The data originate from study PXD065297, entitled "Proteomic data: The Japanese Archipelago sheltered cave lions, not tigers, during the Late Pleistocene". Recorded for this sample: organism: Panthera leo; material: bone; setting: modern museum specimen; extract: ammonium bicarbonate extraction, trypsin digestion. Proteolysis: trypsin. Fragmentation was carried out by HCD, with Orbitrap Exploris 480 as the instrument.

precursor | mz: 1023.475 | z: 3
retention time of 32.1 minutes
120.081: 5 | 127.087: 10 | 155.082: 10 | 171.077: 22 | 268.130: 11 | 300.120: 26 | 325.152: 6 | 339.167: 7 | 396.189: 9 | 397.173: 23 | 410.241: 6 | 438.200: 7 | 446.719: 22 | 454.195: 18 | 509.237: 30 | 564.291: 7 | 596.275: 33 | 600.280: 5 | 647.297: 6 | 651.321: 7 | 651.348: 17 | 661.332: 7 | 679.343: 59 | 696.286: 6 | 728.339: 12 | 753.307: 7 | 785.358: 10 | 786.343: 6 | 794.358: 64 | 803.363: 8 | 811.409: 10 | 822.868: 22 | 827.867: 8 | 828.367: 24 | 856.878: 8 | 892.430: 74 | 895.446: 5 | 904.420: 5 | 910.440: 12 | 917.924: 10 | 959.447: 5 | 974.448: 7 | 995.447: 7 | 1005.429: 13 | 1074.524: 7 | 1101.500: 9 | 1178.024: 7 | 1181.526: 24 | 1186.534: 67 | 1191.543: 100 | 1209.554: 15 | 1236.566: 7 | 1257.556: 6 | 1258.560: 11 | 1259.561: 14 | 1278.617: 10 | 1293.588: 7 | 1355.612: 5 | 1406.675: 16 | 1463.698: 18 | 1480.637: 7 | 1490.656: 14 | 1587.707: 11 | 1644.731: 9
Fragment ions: 120.08 [immonium F], 127.09 [GP-28 internal], 155.08 [GP internal], 171.08 [P(+15.99)G internal], 268.13 [P(+15.99)GP internal], 300.12 [P(+15.99)GE internal], 325.15 [GPP(+15.99)G internal], 339.17 [PP(+15.99)GA internal], 396.19 [P(+15.99)GPQ internal], 397.17 [PP(+15.99)GE internal], 438.20 [P(+15.99)GPP(+15.99)G internal], 454.20 [P(+15.99)GEPG internal], 509.24 [P(+15.99)GPP(+15.99)GA internal], 600.28 [P(+15.99)GPQGF internal], 651.35 [a8], 661.33 [b8-18], 679.34 [b8], 794.36 [y17-18^2], 803.36 [y17^2], 822.87 [y18-18^2], 1074.52 [b12], 1101.50 [y23-18^2], 1186.53 [y25-18^2], 1278.62 [b14], 1355.61 [y29-18^2], 1406.68 [b15], 1463.70 [b16], 1644.73 [y18-18]
Possible sequences:
* GLP(+15.99)GPP(+15.99)GAP(+15.99)GPQGFQGPP(+15.99)GEPGEPGASGPMGPR [very low]